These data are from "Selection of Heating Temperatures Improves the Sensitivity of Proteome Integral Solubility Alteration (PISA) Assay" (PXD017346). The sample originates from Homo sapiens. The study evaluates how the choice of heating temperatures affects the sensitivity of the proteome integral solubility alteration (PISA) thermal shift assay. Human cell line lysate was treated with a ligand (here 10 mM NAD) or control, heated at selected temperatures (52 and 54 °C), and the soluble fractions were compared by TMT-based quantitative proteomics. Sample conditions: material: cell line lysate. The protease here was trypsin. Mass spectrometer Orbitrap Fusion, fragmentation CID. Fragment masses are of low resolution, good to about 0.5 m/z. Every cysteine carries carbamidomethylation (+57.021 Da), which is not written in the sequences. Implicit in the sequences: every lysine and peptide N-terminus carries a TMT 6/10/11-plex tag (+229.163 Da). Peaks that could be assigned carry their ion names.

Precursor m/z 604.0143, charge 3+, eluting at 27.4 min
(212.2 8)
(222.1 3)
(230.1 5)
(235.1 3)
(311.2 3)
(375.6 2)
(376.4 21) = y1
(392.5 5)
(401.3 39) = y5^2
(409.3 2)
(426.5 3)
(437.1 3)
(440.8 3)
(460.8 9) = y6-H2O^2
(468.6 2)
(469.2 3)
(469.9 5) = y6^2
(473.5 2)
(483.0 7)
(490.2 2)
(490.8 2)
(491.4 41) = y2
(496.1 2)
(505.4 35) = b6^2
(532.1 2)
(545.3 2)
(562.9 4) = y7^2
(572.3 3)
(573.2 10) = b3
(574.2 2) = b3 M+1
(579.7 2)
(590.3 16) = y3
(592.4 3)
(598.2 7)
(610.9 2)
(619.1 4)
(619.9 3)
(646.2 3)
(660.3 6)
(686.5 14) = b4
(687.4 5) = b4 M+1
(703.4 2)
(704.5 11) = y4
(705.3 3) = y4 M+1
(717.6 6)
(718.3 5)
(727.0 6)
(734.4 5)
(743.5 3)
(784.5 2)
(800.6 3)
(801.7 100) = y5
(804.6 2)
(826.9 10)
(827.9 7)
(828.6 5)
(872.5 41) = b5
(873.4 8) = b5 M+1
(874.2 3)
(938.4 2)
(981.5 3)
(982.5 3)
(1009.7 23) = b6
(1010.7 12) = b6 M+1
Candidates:
1. ITEIWHPNVDK (0.99)
Modified residues: only the fixed ones
Molecular formula: C78[13C]8H134N18[15N]2O22
Error: +1.1 ppm
Matched intensity: 71%
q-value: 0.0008
Taxon: Homo sapiens
Specificity: one end was not made by the enzyme